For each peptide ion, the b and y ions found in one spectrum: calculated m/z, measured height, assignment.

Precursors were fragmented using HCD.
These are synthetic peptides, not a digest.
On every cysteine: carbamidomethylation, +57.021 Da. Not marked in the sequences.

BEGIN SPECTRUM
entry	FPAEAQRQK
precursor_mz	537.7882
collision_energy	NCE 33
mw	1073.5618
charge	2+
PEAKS
147.11 110 <y1>
245.13 140 <b2>
275.17 20 <y2>
315.69 10 <y5++>
316.17 50 <b3>
380.21 30 <y6++>
400.71 20 <b7++>
415.73 120 <y7++>
431.27 40 <y3>
445.21 40 <b4>
464.25 1000 <y8++>
559.33 100 <y4>
630.37 300 <y5>
759.41 370 <y6>
800.40 40 <b7>
830.45 750 <y7>
927.50 190 <y8>
END SPECTRUM

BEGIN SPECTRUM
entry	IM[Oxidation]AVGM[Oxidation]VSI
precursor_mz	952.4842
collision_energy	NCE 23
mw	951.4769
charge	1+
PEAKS
261.13 30 <b2>
318.20 30 <y3>
332.16 80 <b3>
431.23 310 <b4>
465.24 40 <y4>
488.25 50 <b5>
522.26 150 <y5>
621.33 170 <y6>
635.29 380 <b6>
692.36 310 <y7>
734.36 1000 <b7>
821.39 290 <b8>
839.40 50 <y8>
END SPECTRUM

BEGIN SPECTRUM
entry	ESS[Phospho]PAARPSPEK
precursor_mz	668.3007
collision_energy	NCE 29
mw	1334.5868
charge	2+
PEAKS
147.11 120 <y1>
217.08 20 <b2>
276.16 10 <y2>
373.21 150 <y3>
384.08 60 <b3>
460.24 20 <y4>
476.76 1000 <y9++>
552.17 10 <b5>
557.29 230 <y5>
560.26 70 <y10++>
603.78 50 <y11++>
713.39 120 <y6>
779.31 50 <b7>
784.43 130 <y7>
855.47 40 <y8>
952.52 290 <y9>
1189.49 50 <b11>
END SPECTRUM

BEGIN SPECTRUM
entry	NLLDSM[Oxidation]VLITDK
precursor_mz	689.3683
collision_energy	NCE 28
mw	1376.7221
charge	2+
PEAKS
147.11 80 <y1>
228.13 740 <b2>
262.14 100 <y2>
341.22 380 <b3>
363.19 460 <y3>
456.25 60 <b4>
461.75 20 <y8++>
476.27 200 <y4>
575.80 130 <y10++>
589.36 120 <y5>
632.35 60 <y11++>
688.42 90 <y6>
789.38 30 <b7>
835.46 80 <y7>
902.47 60 <b8>
922.49 270 <y8>
1015.55 20 <b9>
1037.52 980 <y9>
1116.60 20 <b10>
1150.60 1000 <y10>
END SPECTRUM

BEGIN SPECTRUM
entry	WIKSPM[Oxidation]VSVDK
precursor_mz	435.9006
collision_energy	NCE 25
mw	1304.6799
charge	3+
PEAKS
147.11 270 <y1>
262.14 216 <y2>
300.17 81 <b2>
306.68 54 <b5++>
361.21 135 <y3>
380.20 108 <b6++>
396.20 189 <y7++>
439.72 324 <y8++>
448.24 567 <y4>
503.77 1000 <y9++>
515.30 27 <b4>
547.31 595 <y5>
560.31 1000 <y10++>
694.34 81 <y6>
791.40 324 <y7>
878.43 595 <y8>
END SPECTRUM

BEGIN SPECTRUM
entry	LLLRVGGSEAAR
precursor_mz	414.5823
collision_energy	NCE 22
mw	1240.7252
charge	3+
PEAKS
227.18 70 <b2>
317.19 20 <y3>
446.24 10 <y4>
451.74 40 <y9++>
508.29 1000 <y10++>
564.83 360 <y11++>
END SPECTRUM

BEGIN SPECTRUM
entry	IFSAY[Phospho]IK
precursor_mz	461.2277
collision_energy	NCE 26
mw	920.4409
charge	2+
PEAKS
260.20 20 <y2>
261.16 140 <b2>
348.19 10 <b3>
404.69 30 <y6++>
503.23 50 <y3>
574.26 80 <y4>
661.30 1000 <y5>
808.36 320 <y6>
END SPECTRUM

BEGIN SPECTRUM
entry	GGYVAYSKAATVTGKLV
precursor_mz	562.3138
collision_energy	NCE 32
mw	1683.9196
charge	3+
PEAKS
115.05 30 <b2>
118.09 60 <y1>
231.17 190 <y2>
259.17 30 <y5++>
278.11 1000 <b3>
308.71 20 <y6++>
359.27 100 <y3>
377.18 200 <b4>
416.29 210 <y4>
448.22 110 <b5>
449.23 20 <b9++>
494.31 80 <y10++>
517.33 370 <y5>
535.27 10 <b11++>
537.83 130 <y11++>
611.28 30 <b6>
616.40 120 <y6>
619.36 200 <y12++>
654.88 450 <y13++>
698.31 10 <b7>
704.41 130 <y14++>
717.45 130 <y7>
784.43 10 <b16++>
788.49 80 <y8>
859.52 120 <y9>
897.45 70 <b9>
968.48 60 <b10>
987.62 30 <y10>
1069.53 40 <b11>
1074.65 50 <y11>
END SPECTRUM

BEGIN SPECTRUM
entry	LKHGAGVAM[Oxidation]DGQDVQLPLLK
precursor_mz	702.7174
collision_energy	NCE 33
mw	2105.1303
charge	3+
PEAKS
147.11 150 <y1>
242.19 130 <b2>
260.20 190 <y2>
367.72 100 <b8++>
373.28 40 <y3>
379.25 50 <b3>
436.27 20 <b4>
441.24 60 <b9++>
470.33 1000 <y4>
498.75 120 <b10++>
507.30 40 <b5>
527.26 20 <b11++>
564.33 90 <b6>
583.42 200 <y5>
591.29 90 <b12++>
648.80 190 <b13++>
663.39 150 <b7>
698.34 80 <b14++>
711.48 270 <y6>
734.43 180 <b8>
762.37 80 <b15++>
810.54 210 <y7>
818.91 60 <b16++>
881.47 70 <b9>
925.57 370 <y8>
932.98 20 <y18++>
996.49 50 <b10>
1053.63 60 <y9>
1110.65 50 <y10>
1181.57 20 <b12>
1225.68 80 <y11>
END SPECTRUM

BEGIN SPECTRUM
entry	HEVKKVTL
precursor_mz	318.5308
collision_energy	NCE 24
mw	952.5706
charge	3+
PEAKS
132.10 670 <y1>
233.15 150 <y2>
267.11 610 <b2>
294.71 20 <y5++>
311.69 260 <b5++>
344.24 280 <y6++>
361.22 430 <b6++>
366.18 170 <b3>
411.75 1000 <b7++>
460.31 190 <y4>
494.27 70 <b4>
588.41 70 <y5>
622.37 60 <b5>
END SPECTRUM

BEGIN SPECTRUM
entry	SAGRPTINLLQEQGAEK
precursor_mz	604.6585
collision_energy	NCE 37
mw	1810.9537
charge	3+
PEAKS
147.11 140 <y1>
159.08 100 <b2>
216.10 20 <b3>
276.16 130 <y2>
285.65 10 <b6++>
347.19 70 <y3>
372.20 150 <b4>
399.22 170 <b8++>
404.21 300 <y4>
455.76 170 <b9++>
532.27 170 <y5>
570.30 140 <b6>
661.32 290 <y6>
683.38 250 <b7>
789.37 360 <y7>
797.43 1000 <b8>
827.45 30 <y15++>
902.46 210 <y8>
910.51 460 <b9>
1015.54 40 <y9>
1023.59 80 <b10>
1129.58 20 <y10>
1151.65 10 <b11>
END SPECTRUM

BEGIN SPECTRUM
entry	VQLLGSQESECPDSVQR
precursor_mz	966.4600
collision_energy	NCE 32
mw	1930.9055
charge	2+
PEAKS
175.12 110 <y1>
228.13 1000 <b2>
303.18 110 <y2>
341.22 600 <b3>
402.25 50 <y3>
454.30 40 <b4>
489.28 350 <y4>
511.32 30 <b5>
598.36 20 <b6>
604.30 30 <y5>
701.36 390 <y6>
726.41 10 <b7>
796.35 20 <y14++>
852.90 20 <y15++>
855.46 20 <b8>
861.39 250 <y7>
990.43 100 <y8>
1077.46 310 <y9>
1206.51 190 <y10>
1334.56 90 <y11>
1421.60 140 <y12>
1478.62 490 <y13>
1591.70 180 <y14>
1704.79 90 <y15>
END SPECTRUM